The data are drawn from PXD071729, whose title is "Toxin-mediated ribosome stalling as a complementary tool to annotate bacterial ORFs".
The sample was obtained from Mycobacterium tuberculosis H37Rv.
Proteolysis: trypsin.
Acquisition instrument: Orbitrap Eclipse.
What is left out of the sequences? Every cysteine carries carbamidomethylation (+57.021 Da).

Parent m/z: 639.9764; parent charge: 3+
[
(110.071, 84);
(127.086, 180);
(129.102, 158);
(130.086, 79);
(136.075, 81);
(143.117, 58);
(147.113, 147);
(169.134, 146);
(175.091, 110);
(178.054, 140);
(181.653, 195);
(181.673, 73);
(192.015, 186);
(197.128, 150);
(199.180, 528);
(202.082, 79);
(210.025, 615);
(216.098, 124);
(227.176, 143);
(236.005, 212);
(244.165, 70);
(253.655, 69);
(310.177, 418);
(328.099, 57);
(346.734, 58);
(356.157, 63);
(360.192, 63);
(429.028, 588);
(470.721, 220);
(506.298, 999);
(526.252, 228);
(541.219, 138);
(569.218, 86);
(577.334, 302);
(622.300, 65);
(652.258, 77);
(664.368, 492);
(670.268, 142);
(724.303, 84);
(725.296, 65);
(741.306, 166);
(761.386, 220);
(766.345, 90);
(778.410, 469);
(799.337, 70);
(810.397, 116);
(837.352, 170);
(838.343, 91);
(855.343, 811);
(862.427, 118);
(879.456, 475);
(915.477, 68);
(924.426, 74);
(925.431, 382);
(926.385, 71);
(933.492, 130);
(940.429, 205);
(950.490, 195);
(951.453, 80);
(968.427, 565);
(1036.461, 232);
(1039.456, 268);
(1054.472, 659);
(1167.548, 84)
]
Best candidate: AMNDHTAGGLATNSAPVYK
Reliability: confident
Explained intensity: 55%; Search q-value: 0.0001; Source protein: Flavin-dependent monooxygenase, oxygenase subunit HsaA (hsaA, P9WJA1); Residues: 212-230; Taxon: Mycobacterium tuberculosis; Precursor neutral mass: 1916.907 Da; Residues the ladder does not order: A1-H5, P16-V17
Ions assigned:
[
(110.071, 84) Imm-H;
(127.086, 180) ?;
(129.102, 158) y1-H2O;
(130.086, 79) y1-NH3;
(136.075, 81) Imm-Y;
(143.117, 58) ?;
(147.113, 147) y1;
(169.134, 146) PV-CO internal;
(175.091, 110) a2;
(178.054, 140) ?;
(181.653, 195) ?;
(181.673, 73) ?;
(192.015, 186) ?;
(197.128, 150) PV internal;
(199.180, 528) ?;
(202.082, 79) NS internal;
(210.025, 615) ?;
(216.098, 124) TN internal;
(227.176, 143) ?;
(236.005, 212) ?;
(244.165, 70) ?;
(253.655, 69) y4 2+;
(310.177, 418) y2;
(328.099, 57) ?;
(346.734, 58) ?;
(356.157, 63) ?;
(360.192, 63) PVY internal;
(429.028, 588) ?;
(470.721, 220) ?;
(506.298, 999) y4;
(526.252, 228) ?;
(541.219, 138) a5;
(569.218, 86) b5;
(577.334, 302) y5;
(622.300, 65) ?;
(652.258, 77) b6-H2O;
(664.368, 492) y6;
(670.268, 142) b6;
(724.303, 84) ?;
(725.296, 65) ?;
(741.306, 166) b7;
(761.386, 220) y7-NH3;
(766.345, 90) ?;
(778.410, 469) y7;
(799.337, 70) ?;
(810.397, 116) ?;
(837.352, 170) ?;
(838.343, 91) ?;
(855.343, 811) b9;
(862.427, 118) y8-NH3;
(879.456, 475) y8;
(915.477, 68) ?;
(924.426, 74) ?;
(925.431, 382) ?;
(926.385, 71) ?;
(933.492, 130) ?;
(940.429, 205) a10;
(950.490, 195) y9;
(951.453, 80) ?;
(968.427, 565) b10;
(1036.461, 232) ?;
(1039.456, 268) b11;
(1054.472, 659) ?;
(1167.548, 84) ?
]